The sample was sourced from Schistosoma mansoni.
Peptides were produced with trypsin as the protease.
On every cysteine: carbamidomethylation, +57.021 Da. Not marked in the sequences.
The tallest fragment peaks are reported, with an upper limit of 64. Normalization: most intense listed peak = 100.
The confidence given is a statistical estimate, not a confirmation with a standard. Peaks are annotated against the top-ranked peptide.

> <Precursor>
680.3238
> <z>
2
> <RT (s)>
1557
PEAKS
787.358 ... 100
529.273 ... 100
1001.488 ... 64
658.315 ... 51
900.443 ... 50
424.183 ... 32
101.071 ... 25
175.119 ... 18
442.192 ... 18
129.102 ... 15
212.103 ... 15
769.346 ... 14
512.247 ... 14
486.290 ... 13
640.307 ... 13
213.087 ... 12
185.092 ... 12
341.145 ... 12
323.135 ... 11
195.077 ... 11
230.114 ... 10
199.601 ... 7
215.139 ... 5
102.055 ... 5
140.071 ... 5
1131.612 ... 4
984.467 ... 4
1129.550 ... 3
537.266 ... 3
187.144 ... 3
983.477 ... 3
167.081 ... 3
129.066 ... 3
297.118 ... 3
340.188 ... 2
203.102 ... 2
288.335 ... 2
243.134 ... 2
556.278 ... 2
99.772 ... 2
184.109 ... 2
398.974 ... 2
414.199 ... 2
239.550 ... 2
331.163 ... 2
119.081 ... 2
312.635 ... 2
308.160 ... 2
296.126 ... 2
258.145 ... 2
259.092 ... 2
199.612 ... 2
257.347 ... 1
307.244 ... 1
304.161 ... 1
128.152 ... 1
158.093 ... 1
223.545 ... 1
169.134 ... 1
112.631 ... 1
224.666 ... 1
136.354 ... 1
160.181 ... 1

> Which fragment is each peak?
- 175.119: y1
- 304.161: y2
- 529.273: y4
- 658.315: y5
- 787.358: y6
- 900.443: y7
- 1001.488: y8
- 1129.550: y9
- 158.093: y1-NH3
- 512.247: y4-NH3
- 640.307: y5-H2O
- 769.346: y6-H2O
- 983.477: y8-H2O
- 984.467: y8-NH3
- 556.278: y9-H2O++
- 213.087: b2-H2O
- 341.145: b3-H2O
- 442.192: b4-H2O
- 102.055: a1
- 203.102: a2
- 331.163: a3
- 187.144: internal TL-CO
- 212.103: internal TQ-H2O
- 215.139: internal TL
- 230.114: internal TQ
- 243.134: internal LE
- 259.092: internal EE
- 101.071: imm Q

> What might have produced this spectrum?
  ETQTLEEPQER | 0.99

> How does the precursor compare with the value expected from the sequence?
Against the calculated m/z of 680.3230, the error is +1.2 ppm.

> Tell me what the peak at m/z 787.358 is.
The ion at m/z 787.358 is y6, corresponding to the last 6 residues (EEPQER), charge 1+.